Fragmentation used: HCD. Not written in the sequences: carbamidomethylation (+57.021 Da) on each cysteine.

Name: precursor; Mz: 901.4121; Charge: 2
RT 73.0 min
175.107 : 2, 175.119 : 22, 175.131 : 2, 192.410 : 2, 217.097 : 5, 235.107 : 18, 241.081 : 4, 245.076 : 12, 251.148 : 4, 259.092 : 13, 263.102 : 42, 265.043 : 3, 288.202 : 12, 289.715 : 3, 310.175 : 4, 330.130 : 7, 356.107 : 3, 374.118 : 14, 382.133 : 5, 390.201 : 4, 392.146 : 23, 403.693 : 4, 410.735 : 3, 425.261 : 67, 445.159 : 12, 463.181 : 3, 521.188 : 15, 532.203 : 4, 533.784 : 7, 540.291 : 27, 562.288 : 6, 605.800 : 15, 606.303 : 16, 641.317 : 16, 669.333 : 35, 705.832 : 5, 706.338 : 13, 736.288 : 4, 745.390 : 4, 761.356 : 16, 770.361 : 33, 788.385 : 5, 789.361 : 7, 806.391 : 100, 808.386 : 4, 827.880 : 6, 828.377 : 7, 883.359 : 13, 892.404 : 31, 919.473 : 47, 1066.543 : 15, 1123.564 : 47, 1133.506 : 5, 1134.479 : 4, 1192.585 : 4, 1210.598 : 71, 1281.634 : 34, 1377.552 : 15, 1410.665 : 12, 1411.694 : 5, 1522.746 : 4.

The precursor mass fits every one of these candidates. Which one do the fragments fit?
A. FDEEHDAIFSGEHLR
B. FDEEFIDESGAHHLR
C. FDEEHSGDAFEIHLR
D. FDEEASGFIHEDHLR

Choice D, FDEEASGFIHEDHLR. Matches among the b and y ions: 13 for A, 13 for B, 13 for C and 26 for D.

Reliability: 99%
Matched peaks: y1 175.119 | a2 235.107 | internal EE-H2O 241.081 | internal DE 245.076 | internal EE 259.092 | b2 263.102 | y2 288.202 | internal EEA 330.130 | internal DEE-H2O 356.107 | internal DEE 374.118 | internal HED 382.133 | b3 392.146 | y3 425.261 | internal DEEA 445.159 | b4 521.188 | y8^2 533.784 | y4 540.291 | y9^2 562.288 | y10^2 605.800 | y10^2 13C 606.303 | y11^2 641.317 | y5 669.333 | y12^2 705.832 | b7 736.288 | y13-H2O^2 761.356 | y13^2 770.361 | y6-H2O 788.385 | y6-NH3 789.361 | y6 806.391 | y14^2 827.880 | y14^2 13C 828.377 | b8 883.359 | precursor-H2O^2 892.404 | y7 919.473 | y8 1066.543 | y9 1123.564 | b10 1133.506 | y10-H2O 1192.585 | y10 1210.598 | y11 1281.634 | b12 1377.552 | y12 1410.665